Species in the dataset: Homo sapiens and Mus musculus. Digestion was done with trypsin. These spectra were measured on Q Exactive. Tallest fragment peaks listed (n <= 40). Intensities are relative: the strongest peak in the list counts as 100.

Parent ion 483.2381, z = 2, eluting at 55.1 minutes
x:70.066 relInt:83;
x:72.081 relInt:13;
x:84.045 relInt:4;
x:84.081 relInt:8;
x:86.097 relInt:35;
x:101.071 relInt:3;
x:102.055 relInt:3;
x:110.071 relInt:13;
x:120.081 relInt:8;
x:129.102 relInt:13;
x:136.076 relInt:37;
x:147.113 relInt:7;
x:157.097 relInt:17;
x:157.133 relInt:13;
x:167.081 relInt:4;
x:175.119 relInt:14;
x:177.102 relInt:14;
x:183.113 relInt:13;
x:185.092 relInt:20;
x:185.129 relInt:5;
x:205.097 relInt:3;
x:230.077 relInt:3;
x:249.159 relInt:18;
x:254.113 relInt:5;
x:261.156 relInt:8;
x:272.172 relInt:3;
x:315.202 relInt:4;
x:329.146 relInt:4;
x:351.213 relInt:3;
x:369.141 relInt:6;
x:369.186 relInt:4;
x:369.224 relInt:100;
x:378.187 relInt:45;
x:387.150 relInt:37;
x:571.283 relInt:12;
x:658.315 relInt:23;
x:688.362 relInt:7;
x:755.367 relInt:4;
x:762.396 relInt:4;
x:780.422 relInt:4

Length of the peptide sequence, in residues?
A total of 9 residues.

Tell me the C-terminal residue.
Arginine [R].

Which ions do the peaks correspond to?
70.066 imm. P | 72.081 imm. V | 84.045 a1 | 101.071 imm. Q | 157.097 int. PS-CO | 167.081 int. PS-H2O | 175.119 y1 | 183.113 a2 | 185.092 int. PS | 272.172 y2 | 351.213 y3-H2O | 369.186 y7-H2O^2 | 369.224 y3 | 378.187 y7^2 | 387.150 int. PSSD | 571.283 y5 | 658.315 y6 | 755.367 y7

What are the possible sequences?
[-17.0265]-QVPSSDPPR
Match probability: 99%

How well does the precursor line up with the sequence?
Calculation gives m/z 483.2380, hence an error of +0.2 ppm.

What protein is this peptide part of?
Melanoma-associated antigen B2 (MAGEB2, O15479, Homo sapiens), residues 262 to 270; number of other genes with the same peptide: 1.